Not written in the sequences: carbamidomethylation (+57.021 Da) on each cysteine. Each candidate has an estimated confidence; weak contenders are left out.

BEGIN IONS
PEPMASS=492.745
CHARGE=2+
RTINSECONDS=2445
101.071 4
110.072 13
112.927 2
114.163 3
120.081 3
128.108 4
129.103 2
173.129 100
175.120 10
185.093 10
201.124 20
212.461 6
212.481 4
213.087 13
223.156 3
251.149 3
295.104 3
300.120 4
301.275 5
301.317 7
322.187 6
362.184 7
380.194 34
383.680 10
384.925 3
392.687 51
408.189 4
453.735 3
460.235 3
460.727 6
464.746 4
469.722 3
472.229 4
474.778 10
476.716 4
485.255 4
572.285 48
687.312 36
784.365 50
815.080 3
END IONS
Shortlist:
#1 TVPDSYFR, 0.99
Mods: none; Matched intensity: 71%; Bond coverage: 6 of 7; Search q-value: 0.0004; Organism: Homo sapiens; Order taken from the database: T1-V2
Fragment ions: 120.081 = imm F | 173.129 = a2 | 175.120 = y1 | 185.093 = PD-CO internal | 201.124 = b2 | 213.087 = PD internal | 300.120 = PDS internal | 322.187 = y2 | 383.680 = y6-H2O^2+ | 392.687 = y6^2+ | 485.255 = y3 | 572.285 = y4 | 687.312 = y5 | 784.365 = y6

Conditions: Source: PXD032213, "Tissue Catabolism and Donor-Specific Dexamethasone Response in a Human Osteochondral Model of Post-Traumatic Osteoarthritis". Sample: Homo sapiens. Recorded for this sample: material: articular cartilage; clinical group: normal (Collins grade 0-1); treatment: no treatment; time: 21 days culture; medium: low-glucose phenol red-free DMEM. The proteins were cleaved with trypsin. Data were collected with HCD fragmentation on Q Exactive HF-X.